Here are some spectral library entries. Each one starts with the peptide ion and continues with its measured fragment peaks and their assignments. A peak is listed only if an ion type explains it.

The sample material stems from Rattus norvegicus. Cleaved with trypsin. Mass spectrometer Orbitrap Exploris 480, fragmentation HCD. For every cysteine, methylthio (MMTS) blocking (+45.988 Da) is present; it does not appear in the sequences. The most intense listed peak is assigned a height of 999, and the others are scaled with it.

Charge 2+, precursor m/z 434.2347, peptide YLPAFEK
120.081: 21 (immonium F)
129.102: 51 (y1-H2O)
130.086: 24 (y1-NH3)
136.076: 921 (immonium Y)
141.102: 41 (int. PA-CO)
147.113: 74 (y1)
169.097: 149 (int. PA)
191.118: 11 (int. AF-CO)
219.112: 10 (int. AF)
249.160: 883 (a2)
258.145: 47 (y2-H2O)
276.155: 58 (y2)
277.117: 36 (int. FE)
277.154: 140 (b2)
296.160: 342 (y5 2+)
316.165: 116 (int. PAF)
423.223: 174 (y3)
445.208: 161 (int. PAFE)
494.261: 111 (y4)
573.302: 35 (y5-H2O)
591.313: 999 (y5)
704.396: 29 (y6)
How sure: very strong

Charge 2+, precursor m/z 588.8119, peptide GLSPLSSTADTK
129.102: 249 (y1-H2O)
143.118: 663 (a2)
171.113: 553 (b2)
248.161: 439 (y2)
258.144: 270 (b3)
298.176: 114 (int. LSP)
460.240: 984 (y9 2+)
494.751: 216 (y10-H2O 2+)
503.756: 376 (y10 2+)
622.306: 204 (y6)
709.336: 999 (y7)
822.421: 497 (y8)
919.472: 802 (y9)
1006.501: 258 (y10)
How sure: very strong